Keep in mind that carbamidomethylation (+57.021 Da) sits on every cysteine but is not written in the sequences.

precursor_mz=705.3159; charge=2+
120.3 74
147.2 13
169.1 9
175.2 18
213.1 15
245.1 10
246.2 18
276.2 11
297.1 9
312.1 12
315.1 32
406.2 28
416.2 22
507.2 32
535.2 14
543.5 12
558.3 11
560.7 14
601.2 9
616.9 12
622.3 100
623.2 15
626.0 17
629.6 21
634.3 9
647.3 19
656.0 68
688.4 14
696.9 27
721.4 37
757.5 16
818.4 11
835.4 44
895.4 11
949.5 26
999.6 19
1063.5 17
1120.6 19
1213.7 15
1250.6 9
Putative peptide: AAFGNNNVDTCAR - confident, 99%
PTMs: only the fixed ones
Precursor mass error: +1.3 ppm
Share of listed intensity explained: 54%
Bond coverage: 11 of 12
Labelled peaks: 175.2 (y1 +R) | 246.2 (y2 +A) | 406.2 (y3 +C) | 507.2 (y4 +T) | 622.3 (y5 +D) | 721.4 (y6 +V) | 835.4 (y7 +N) | 949.5 (y8 +N) | 1063.5 (y9 +N) | 1120.6 (y10 +G) | 560.7 (y10^2+) | 634.3 (y11^2+ +F) | 818.4 (y7-NH3) | 1250.6 (y11-NH3) | 558.3 (b6-NH3) | 120.3 (imm F) | 623.2 (y5 M+1)

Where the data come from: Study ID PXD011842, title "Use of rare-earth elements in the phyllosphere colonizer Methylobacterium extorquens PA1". The sample derives from Methylorubrum extorquens PA1. Sample details: strain: PA1; material: bacterial cells. Enzyme used for proteolysis: trypsin. The instrument was Orbitrap Fusion, and the fragmentation method was HCD. MS2 resolution: low (0.5 m/z tolerance).